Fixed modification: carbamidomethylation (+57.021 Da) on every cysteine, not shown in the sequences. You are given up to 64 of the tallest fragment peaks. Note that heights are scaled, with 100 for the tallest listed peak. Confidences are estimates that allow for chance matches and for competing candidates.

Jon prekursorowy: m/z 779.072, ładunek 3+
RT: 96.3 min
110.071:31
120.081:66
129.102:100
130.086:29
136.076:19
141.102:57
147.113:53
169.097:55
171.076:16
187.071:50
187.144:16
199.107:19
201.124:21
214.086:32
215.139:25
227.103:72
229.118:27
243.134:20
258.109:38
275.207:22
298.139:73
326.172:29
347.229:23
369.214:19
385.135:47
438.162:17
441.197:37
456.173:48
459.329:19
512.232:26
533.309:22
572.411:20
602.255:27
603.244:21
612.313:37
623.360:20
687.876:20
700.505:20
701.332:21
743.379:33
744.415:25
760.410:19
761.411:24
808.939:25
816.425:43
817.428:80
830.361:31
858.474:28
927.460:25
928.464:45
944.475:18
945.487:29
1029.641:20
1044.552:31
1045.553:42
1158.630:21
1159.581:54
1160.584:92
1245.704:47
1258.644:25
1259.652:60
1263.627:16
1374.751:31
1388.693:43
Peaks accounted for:
- F immonium, 120.081
- y_1-H2O, 129.102
- y_1-NH3, 130.086
- y_1, 147.113
- internal GEA, 258.109
- y_2, 275.207
- b_4-NH3, 385.135
- b_5-NH3, 456.173
- y_4, 459.329
- y_5, 572.411
- b_6-H2O, 602.255
- b_6-NH3, 603.244
- y_11++, 623.360
- y_12++, 687.876
- y_6, 700.505
- y_13++, 744.415
- y_14++, 808.939
- b_8-H2O, 830.361
- y_15++, 858.474
- y_11, 1245.704
- y_12, 1374.751
Rank 1: QSGEAFVELESEDDVKLALKK (0.99)
Monoisotopic mass: 2334.1955 Da
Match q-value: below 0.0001
Protein: Heterogeneous nuclear ribonucleoprotein F (Hnrnpf, Q9Z2X1)
Position in protein: 53-73
Measured neutral mass: 2334.194 Da
Order not fixed by the main ion series: Q1-F6, S11-V15, A18-L19
Probably co-isolated: APEVDVQGPEWSLK (2+), giving b_2 169.097, b_3 298.139, y_3 347.229, b_5 512.232, y_4 533.309, y_7 816.425

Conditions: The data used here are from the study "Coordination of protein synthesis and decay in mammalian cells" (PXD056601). The sample comes from Mus musculus. Peptides were produced with trypsin as the protease. Spectra were recorded on Orbitrap Exploris 480 using HCD fragmentation.